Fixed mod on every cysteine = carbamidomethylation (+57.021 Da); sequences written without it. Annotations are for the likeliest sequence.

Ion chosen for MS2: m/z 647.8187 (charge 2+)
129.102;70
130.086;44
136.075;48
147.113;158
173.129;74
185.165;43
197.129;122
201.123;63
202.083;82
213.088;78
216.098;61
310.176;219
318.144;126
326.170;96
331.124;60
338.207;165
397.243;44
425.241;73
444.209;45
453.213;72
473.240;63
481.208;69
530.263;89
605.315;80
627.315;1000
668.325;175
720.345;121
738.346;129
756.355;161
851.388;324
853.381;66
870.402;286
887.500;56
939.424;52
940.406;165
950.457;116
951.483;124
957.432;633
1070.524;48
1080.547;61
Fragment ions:
147.113,y1
310.176,y2
473.240,y3
530.263,y4
627.315,y5
756.355,y6
870.402,y7
957.432,y8
1070.524,y9
338.207,b3
425.241,b4
668.325,b6
129.102,y1-H2O
130.086,y1-NH3
738.346,y6-H2O
853.381,y7-NH3
939.424,y8-H2O
940.406,y8-NH3
197.129,a2
397.243,a4
173.129,internal LS-CO
201.123,internal LS
202.083,internal SN
318.144,internal PGY
331.124,internal SNE
444.209,internal LSNE
481.208,internal PGYY
136.075,Y immonium
ID: [Gln->pyro-Glu]-QILSNEPGYYK
Confidence in the match: almost certain, 99%
Alternatives: none in contention
Modifications: cyclisation to pyroglutamate on the N-terminus; Calculated monoisotopic mass: 1293.6241 Da; Error: -1.0 ppm; Protein match: Xaa-Pro aminopeptidase ApepP isoform X1 (LOC113508972, A0A7E5X445); Protein positions: 570-580; Protein's organism: Trichoplusia ni; Residues the ladder does not order: Q1-I2

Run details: Species in the dataset: Spodoptera frugiperda and Trichoplusia ni. Recorded for this sample: strain: High Five; material: cells; extract: tryptic peptides, high pH reversed-phase prefractionated; method: MaxQuant Andromeda peak list, HCD FTMS. Proteins were digested with trypsin. Multiply charged fragments may be listed at their singly charged m/z, since the data were charge-deconvoluted.